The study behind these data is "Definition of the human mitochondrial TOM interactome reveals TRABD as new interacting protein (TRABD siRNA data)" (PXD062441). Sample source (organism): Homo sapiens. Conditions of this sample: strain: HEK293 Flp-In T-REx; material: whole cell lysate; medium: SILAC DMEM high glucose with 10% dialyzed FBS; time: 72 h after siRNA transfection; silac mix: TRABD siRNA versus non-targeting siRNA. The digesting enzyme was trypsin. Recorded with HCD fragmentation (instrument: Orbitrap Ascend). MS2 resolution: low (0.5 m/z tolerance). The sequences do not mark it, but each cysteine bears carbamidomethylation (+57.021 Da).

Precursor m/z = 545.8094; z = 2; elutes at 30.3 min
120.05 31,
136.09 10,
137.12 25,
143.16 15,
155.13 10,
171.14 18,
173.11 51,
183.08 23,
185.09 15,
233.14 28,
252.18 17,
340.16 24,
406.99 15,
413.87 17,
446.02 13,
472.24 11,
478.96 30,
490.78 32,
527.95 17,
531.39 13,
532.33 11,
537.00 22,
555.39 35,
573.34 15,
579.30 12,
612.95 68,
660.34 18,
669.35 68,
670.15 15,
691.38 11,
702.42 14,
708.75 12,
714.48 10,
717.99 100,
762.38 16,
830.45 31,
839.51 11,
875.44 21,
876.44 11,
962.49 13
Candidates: {"FLQEHLAPK[+8.0142]": "99%"}
Backbone bonds with an ion: 6 of 8; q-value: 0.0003; Protein's organism: Homo sapiens; Neutral mass: 1089.604 Da; Residues whose order the peaks leave open: H5-A7
Fragment ions: y1-H2O 137.12 | y1 155.13 | a2 233.14 | y2 252.18 | y8^2 472.24 | precursor-H2O^2 537.00 | y5 573.34 | y6 702.42 | y7 830.45 | b7 839.51